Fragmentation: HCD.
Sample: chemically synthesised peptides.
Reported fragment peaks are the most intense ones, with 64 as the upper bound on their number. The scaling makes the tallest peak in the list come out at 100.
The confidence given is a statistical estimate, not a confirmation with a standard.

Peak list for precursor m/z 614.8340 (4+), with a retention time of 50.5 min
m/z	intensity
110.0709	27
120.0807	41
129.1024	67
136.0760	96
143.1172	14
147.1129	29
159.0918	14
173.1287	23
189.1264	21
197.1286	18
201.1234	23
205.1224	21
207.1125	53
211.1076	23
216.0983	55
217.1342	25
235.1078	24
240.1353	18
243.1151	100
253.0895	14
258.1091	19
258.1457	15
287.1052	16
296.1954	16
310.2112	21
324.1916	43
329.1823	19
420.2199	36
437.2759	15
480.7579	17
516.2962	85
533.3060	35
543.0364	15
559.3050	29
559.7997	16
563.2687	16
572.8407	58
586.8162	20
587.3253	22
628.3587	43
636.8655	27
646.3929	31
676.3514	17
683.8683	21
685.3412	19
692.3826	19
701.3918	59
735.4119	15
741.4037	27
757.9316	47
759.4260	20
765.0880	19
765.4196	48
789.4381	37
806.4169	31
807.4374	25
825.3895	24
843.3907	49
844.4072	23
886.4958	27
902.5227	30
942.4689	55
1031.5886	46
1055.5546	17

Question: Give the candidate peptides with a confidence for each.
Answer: YAAEHLSAVLEQIGAEKLLSGTR
Estimated confidence: almost certain

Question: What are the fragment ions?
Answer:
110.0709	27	imm H
120.0807	41	unassigned
129.1024	67	unassigned
136.0760	96	imm Y
143.1172	14	unassigned
147.1129	29	unassigned
159.0918	14	unassigned
173.1287	23	internal-LS-CO
189.1264	21	unassigned
197.1286	18	unassigned
201.1234	23	internal-LS
205.1224	21	unassigned
207.1125	53	a2
211.1076	23	unassigned
216.0983	55	unassigned
217.1342	25	unassigned
235.1078	24	b2
240.1353	18	unassigned
243.1151	100	unassigned
253.0895	14	unassigned
258.1091	19	internal-EQ
258.1457	15	y5-H2O^2
287.1052	16	unassigned
296.1954	16	unassigned
310.2112	21	unassigned
324.1916	43	unassigned
329.1823	19	internal-AEK
420.2199	36	y4
437.2759	15	unassigned
480.7579	17	unassigned
516.2962	85	y10^2
533.3060	35	y5
543.0364	15	unassigned
559.3050	29	unassigned
559.7997	16	unassigned
563.2687	16	unassigned
572.8407	58	y11^2
586.8162	20	unassigned
587.3253	22	unassigned
628.3587	43	y12-NH3^2
636.8655	27	y12^2
646.3929	31	y6
676.3514	17	unassigned
683.8683	21	unassigned
685.3412	19	b6
692.3826	19	y13-H2O^2
701.3918	59	y13^2
735.4119	15	unassigned
741.4037	27	y21^3
757.9316	47	y14^2
759.4260	20	unassigned
765.0880	19	y22^3
765.4196	48	y22^3 13C
789.4381	37	unassigned
806.4169	31	unassigned
807.4374	25	unassigned
825.3895	24	b8-H2O
843.3907	49	b8
844.4072	23	unassigned
886.4958	27	y17^2
902.5227	30	unassigned
942.4689	55	b9
1031.5886	46	y10
1055.5546	17	b10

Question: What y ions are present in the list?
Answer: y4, y5, y6, y10, y11, y12, y13, y14, y17, y21 and y22.